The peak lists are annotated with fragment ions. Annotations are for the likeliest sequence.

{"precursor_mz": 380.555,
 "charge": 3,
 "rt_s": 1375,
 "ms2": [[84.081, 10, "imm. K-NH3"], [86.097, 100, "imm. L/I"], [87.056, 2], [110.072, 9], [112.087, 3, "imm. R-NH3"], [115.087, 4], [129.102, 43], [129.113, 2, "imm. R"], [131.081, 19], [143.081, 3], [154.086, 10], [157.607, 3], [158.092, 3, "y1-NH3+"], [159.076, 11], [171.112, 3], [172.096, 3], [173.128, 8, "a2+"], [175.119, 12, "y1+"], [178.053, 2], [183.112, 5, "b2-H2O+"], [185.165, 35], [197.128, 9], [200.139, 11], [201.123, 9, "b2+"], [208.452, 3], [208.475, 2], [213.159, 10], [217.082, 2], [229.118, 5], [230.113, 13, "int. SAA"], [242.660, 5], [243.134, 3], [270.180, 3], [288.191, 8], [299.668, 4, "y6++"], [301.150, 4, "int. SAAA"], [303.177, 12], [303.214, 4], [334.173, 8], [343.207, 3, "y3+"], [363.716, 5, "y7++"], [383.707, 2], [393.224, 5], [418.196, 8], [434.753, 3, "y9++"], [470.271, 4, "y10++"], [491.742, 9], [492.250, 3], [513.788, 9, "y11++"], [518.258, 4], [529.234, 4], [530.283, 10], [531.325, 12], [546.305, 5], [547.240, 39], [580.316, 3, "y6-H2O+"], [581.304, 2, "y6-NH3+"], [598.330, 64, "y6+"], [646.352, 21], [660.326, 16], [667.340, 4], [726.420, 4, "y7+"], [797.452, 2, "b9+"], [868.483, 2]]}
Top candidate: ISAAAKPGTPAR
Conf.: 0.99
Calculated mass: 1138.6459 Da; Share of listed intensity explained: 42%; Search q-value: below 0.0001; Measured neutral mass: 1138.643 Da

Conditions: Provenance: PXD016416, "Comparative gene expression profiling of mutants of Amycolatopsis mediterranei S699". The specimen is from Amycolatopsis mediterranei S699. The protease used was trypsin. The instrument used was Q Exactive.